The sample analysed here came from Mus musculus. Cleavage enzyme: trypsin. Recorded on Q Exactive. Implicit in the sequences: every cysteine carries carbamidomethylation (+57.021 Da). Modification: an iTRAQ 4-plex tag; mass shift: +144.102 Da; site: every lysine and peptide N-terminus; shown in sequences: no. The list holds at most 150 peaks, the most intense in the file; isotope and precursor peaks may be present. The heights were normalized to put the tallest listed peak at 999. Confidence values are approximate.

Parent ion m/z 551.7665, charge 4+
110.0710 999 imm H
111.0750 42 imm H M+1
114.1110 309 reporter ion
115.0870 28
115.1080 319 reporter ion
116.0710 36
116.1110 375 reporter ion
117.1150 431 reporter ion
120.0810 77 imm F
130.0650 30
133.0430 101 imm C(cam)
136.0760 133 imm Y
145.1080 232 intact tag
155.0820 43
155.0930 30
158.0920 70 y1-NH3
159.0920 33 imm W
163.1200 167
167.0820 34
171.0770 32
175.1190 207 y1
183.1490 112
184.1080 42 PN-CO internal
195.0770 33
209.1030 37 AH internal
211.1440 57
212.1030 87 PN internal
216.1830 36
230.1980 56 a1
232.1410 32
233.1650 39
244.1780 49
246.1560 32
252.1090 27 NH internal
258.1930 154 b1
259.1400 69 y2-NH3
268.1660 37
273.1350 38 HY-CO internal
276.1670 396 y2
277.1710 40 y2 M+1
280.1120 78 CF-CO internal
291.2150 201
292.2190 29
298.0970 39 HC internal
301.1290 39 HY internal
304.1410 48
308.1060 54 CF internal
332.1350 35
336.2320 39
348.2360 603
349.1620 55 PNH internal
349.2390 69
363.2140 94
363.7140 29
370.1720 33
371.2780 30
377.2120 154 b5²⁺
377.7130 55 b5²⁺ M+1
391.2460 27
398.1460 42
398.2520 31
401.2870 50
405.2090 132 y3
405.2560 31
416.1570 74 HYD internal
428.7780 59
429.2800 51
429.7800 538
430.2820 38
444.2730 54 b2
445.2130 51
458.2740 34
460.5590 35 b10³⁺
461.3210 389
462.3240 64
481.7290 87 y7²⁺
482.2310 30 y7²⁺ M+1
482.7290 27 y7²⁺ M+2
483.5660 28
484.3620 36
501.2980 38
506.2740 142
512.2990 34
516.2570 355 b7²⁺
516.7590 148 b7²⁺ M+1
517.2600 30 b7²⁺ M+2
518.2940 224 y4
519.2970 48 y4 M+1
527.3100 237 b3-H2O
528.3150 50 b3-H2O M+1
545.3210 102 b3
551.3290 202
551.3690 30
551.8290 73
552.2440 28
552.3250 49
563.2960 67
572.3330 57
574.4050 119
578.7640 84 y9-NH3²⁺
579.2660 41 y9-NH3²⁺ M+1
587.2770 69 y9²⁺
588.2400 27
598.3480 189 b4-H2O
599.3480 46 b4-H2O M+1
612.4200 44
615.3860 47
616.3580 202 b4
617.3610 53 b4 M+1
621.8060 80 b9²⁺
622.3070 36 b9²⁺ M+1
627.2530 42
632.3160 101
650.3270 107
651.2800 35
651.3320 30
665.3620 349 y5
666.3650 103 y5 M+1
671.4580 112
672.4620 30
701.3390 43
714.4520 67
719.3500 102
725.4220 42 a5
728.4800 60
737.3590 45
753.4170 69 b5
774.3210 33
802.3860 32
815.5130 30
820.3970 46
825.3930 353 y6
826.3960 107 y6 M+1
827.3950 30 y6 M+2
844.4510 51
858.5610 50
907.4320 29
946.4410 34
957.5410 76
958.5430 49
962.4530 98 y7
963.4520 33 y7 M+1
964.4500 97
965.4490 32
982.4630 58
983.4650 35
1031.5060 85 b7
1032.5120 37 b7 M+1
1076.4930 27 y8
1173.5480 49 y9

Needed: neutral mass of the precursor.
First m/z − 1.00728, then × 4: 2203.037 Da.

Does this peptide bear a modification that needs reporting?
No, none.

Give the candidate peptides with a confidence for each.
1. IWTAHYDPNHCFIETR	99%

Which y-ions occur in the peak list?
y1, y2, y3, y4, y5, y6, y7, y8 and y9.

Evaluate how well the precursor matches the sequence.
Since the calculated m/z is 551.7670, the error works out to -1.0 ppm.

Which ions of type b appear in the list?
b1, b2, b3, b4, b5, b7, b9 and b10.

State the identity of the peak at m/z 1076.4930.
The ion at m/z 1076.4930 is y8, corresponding to the last 8 residues (NHCFIETR), charge 1+.